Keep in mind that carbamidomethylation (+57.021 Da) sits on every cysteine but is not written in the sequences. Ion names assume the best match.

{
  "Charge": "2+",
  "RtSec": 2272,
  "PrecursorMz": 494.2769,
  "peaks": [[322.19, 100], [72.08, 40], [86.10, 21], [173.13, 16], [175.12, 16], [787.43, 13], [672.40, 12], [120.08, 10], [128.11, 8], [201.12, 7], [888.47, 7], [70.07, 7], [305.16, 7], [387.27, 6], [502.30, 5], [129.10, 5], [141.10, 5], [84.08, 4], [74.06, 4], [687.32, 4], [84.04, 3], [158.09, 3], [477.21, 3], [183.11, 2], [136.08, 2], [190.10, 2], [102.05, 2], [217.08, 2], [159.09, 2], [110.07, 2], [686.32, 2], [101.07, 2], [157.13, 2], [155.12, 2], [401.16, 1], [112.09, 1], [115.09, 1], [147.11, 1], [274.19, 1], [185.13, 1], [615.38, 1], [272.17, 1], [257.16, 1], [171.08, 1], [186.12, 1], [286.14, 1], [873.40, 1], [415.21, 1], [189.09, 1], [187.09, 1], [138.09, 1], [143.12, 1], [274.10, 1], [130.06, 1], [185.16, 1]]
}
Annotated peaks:
y1: 175.12
y2: 274.19
y3: 387.27
y4: 502.30
y5: 615.38
y6: 672.40
y7: 787.43
y8: 888.47
b2: 201.12
y1-NH3: 158.09
y2-NH3: 257.16
b2-H2O: 183.11
a2: 173.13
TD-CO internal: 189.09
TD internal: 217.08
TDG internal: 274.10
DGL internal: 286.14
DGLD internal: 401.16
immonium V: 72.08
immonium T: 74.06
immonium L/I: 86.10
immonium R-NH3: 112.09
Candidates, best first:
- VTDGLDIVR [confident]
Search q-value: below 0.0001; Neutral mass: 986.539 Da; Residues the ladder does not order: none

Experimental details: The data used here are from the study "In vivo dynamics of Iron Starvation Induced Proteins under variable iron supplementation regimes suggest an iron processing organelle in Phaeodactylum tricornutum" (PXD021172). The sample material stems from Phaeodactylum tricornutum. Conditions of this sample: material: cells. The proteins were cleaved with trypsin. The measurements were made on Q Exactive Plus.